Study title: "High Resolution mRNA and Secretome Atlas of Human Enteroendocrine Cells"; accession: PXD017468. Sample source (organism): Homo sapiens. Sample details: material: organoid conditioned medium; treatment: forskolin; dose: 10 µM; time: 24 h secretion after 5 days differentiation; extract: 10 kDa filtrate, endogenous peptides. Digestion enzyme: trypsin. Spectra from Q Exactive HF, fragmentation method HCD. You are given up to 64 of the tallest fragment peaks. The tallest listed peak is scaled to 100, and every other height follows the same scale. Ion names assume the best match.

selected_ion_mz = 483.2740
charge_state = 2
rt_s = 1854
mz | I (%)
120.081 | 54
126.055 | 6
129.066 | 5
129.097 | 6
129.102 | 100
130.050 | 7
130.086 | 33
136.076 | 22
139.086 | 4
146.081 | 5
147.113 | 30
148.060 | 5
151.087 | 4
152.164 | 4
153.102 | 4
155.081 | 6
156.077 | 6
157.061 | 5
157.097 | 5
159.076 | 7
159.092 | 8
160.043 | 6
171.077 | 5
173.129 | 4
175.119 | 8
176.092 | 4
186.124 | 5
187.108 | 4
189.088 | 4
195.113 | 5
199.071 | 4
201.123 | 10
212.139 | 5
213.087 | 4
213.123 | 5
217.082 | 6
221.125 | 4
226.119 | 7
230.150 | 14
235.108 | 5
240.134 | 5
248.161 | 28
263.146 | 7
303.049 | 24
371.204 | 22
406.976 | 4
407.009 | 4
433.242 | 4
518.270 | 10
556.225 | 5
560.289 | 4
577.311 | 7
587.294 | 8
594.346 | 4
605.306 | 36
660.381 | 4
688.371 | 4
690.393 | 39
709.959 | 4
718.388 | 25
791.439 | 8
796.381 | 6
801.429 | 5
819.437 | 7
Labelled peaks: 147.113 [y1 +K], 248.161 [y2 +T], 577.311 [y5 +ESL], 690.393 [y6 +I], 518.270 [b4], 605.306 [b5 +S], 718.388 [b6 +L], 819.437 [b7 +T], 129.102 [y1-H2O], 130.086 [y1-NH3], 230.150 [y2-H2O], 560.289 [y5-NH3], 212.139 [b2-CH4SO], 587.294 [b5-H2O], 801.429 [b7-H2O], 791.439 [a7]
Call: KM[Oxidation]IESLTK - 85%; alternatively anything else - 15%
Mods: oxidation on M2
Precursor error: +7.4 ppm
Explained intensity: 50%
Bond coverage: 6 of 7
Species: Homo sapiens
Measured neutral mass: 964.533 Da
Termini: one end was not made by the enzyme
Residues whose order the peaks leave open: K1-M2